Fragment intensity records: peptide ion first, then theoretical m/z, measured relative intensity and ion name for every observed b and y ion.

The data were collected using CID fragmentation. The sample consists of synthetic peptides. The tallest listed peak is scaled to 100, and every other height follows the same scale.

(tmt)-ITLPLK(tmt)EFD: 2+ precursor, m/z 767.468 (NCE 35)
x:343.254, h:40, label:b1;
x:444.302, h:46, label:b2;
x:489.279, h:3, label:y6^2;
x:557.386, h:51, label:b3;
x:562.894, h:36, label:b6^2;
x:627.415, h:100, label:b7^2;
x:654.439, h:6, label:b4;
x:880.498, h:8, label:y5;
x:977.551, h:76, label:y6;
x:1090.635, h:11, label:y7;
x:1191.682, h:24, label:y8

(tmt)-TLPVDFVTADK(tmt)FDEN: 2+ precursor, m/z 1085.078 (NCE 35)
x:331.218, h:10, label:b1;
x:444.302, h:26, label:b2;
x:541.355, h:2, label:b3;
x:640.423, h:7, label:b4;
x:707.856, h:1, label:y10^2;
x:755.450, h:78, label:b5;
x:814.904, h:5, label:y12^2;
x:823.482, h:15, label:b11^2;
x:863.430, h:3, label:y13^2;
x:881.457, h:32, label:y5;
x:897.016, h:20, label:b12^2;
x:902.518, h:10, label:b6;
x:919.972, h:2, label:y14^2;
x:954.530, h:100, label:b13^2;
x:996.484, h:14, label:y6;
x:1001.587, h:14, label:b7;
x:1019.051, h:52, label:b14^2;
x:1067.521, h:46, label:y7;
x:1102.635, h:3, label:b8;
x:1168.568, h:10, label:y8;
x:1173.672, h:4, label:b9;
x:1267.637, h:5, label:y9;
x:1288.699, h:28, label:b10;
x:1414.705, h:33, label:y10;
x:1529.732, h:5, label:y11;
x:1725.853, h:19, label:y13;
x:1838.937, h:4, label:y14

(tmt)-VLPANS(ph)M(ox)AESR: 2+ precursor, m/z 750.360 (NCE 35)
x:262.151, h:22, label:y2;
x:329.239, h:44, label:b1;
x:391.194, h:6, label:y3;
x:442.323, h:100, label:b2;
x:445.657, h:4, label:y7^2;
x:462.231, h:9, label:y4;
x:481.176, h:3, label:y8^2;
x:529.702, h:3, label:y9^2;
x:539.375, h:7, label:b3;
x:586.244, h:6, label:y10^2;
x:609.266, h:32, label:y5;
x:610.413, h:20, label:b4;
x:724.456, h:18, label:b5;
x:776.264, h:4, label:y6;
x:890.307, h:2, label:y7;
x:891.454, h:5, label:b6;
x:961.344, h:20, label:y8;
x:1038.489, h:2, label:b7;
x:1058.397, h:72, label:y9;
x:1109.526, h:5, label:b8;
x:1171.481, h:19, label:y10;
x:1238.569, h:18, label:b9;
x:1325.601, h:11, label:b10

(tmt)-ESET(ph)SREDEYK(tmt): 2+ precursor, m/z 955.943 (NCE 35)
x:359.213, h:9, label:b1;
x:376.276, h:14, label:y1;
x:446.245, h:4, label:b2;
x:456.729, h:2, label:y5^2;
x:500.221, h:2, label:b6^2;
x:534.780, h:2, label:y6^2;
x:539.339, h:18, label:y2;
x:564.742, h:2, label:b7^2;
x:575.287, h:12, label:b3;
x:578.296, h:3, label:y7^2;
x:622.256, h:4, label:b8^2;
x:668.382, h:62, label:y3;
x:733.324, h:6, label:y9^2;
x:756.301, h:6, label:b4;
x:768.309, h:15, label:b10^2;
x:776.840, h:18, label:y10^2;
x:783.409, h:20, label:y4;
x:843.333, h:7, label:b5;
x:912.451, h:100, label:y5;
x:999.435, h:8, label:b6;
x:1068.552, h:8, label:y6;
x:1128.477, h:6, label:b7;
x:1155.584, h:46, label:y7;
x:1243.504, h:34, label:b8;
x:1336.598, h:4, label:y8;
x:1372.547, h:8, label:b9;
x:1535.610, h:6, label:b10;
x:1552.673, h:9, label:y10

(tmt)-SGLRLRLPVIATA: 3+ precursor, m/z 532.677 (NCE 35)
x:191.103, h:11, label:y2;
x:262.140, h:1, label:y3;
x:322.208, h:13, label:b4^2;
x:374.224, h:1, label:b2;
x:375.224, h:6, label:y4;
x:378.750, h:1, label:b5^2;
x:420.769, h:3, label:y8^2;
x:456.801, h:13, label:b6^2;
x:474.292, h:3, label:y5;
x:477.311, h:1, label:y9^2;
x:487.308, h:10, label:b3;
x:513.343, h:6, label:b7^2;
x:561.869, h:3, label:b8^2;
x:571.345, h:3, label:y6;
x:611.903, h:46, label:y11^2;
x:640.414, h:3, label:y12^2;
x:667.945, h:48, label:b10^2;
x:684.429, h:6, label:y7;
x:703.464, h:100, label:b11^2;
x:753.988, h:10, label:b12^2;
x:953.614, h:4, label:y9

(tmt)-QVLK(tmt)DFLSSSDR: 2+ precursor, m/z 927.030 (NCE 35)
x:358.229, h:8, label:b1;
x:377.178, h:3, label:y3;
x:457.297, h:7, label:b2;
x:464.210, h:4, label:y4;
x:551.242, h:7, label:y5;
x:570.381, h:7, label:b3;
x:595.371, h:2, label:b6^2;
x:642.343, h:2, label:y9^2;
x:651.913, h:8, label:b7^2;
x:664.326, h:4, label:y6;
x:695.429, h:2, label:b8^2;
x:698.885, h:3, label:y10^2;
x:738.945, h:2, label:b9^2;
x:748.420, h:5, label:y11^2;
x:782.461, h:5, label:b10^2;
x:811.394, h:100, label:y7;
x:839.974, h:47, label:b11^2;
x:1042.666, h:93, label:b5;
x:1189.734, h:3, label:b6;
x:1283.679, h:7, label:y9;
x:1302.819, h:8, label:b7;
x:1389.851, h:3, label:b8;
x:1396.763, h:8, label:y10;
x:1476.883, h:2, label:b9;
x:1495.832, h:8, label:y11;
x:1563.915, h:2, label:b10;
x:1678.942, h:54, label:b11

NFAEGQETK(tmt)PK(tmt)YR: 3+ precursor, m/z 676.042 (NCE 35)
x:262.119, h:9, label:b2;
x:333.156, h:7, label:b3;
x:396.750, h:9, label:y4^2;
x:575.379, h:5, label:y5^2;
x:617.817, h:5, label:b9^2;
x:625.903, h:27, label:y6^2;
x:690.424, h:7, label:y7^2;
x:754.453, h:5, label:y8^2;
x:776.321, h:2, label:b7;
x:782.964, h:30, label:y9^2;
x:792.493, h:7, label:y4;
x:847.486, h:48, label:y10^2;
x:883.004, h:100, label:y11^2;
x:926.504, h:11, label:b12^2

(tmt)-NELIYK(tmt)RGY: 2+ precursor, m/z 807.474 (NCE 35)
x:344.213, h:37, label:b1;
x:395.204, h:7, label:y3;
x:458.266, h:7, label:y5^2;
x:473.256, h:93, label:b2;
x:514.808, h:6, label:y6^2;
x:571.350, h:55, label:y7^2;
x:586.340, h:69, label:b3;
x:610.376, h:22, label:b6^2;
x:635.871, h:17, label:y8^2;
x:688.427, h:100, label:b7^2;
x:699.424, h:52, label:b4;
x:716.937, h:38, label:b8^2;
x:752.462, h:25, label:y4;
x:862.487, h:21, label:b5;
x:915.525, h:71, label:y5;
x:1028.609, h:55, label:y6;
x:1141.693, h:86, label:y7;
x:1219.745, h:12, label:b6;
x:1270.736, h:29, label:y8

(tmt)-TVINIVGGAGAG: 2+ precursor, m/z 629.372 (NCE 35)
x:389.178, h:17, label:y6;
x:488.246, h:8, label:y7;
x:543.370, h:100, label:b3;
x:601.330, h:12, label:y8;
x:770.497, h:12, label:b5;
x:869.566, h:33, label:b6;
x:926.587, h:8, label:b7;
x:927.526, h:8, label:y11;
x:1054.646, h:8, label:b9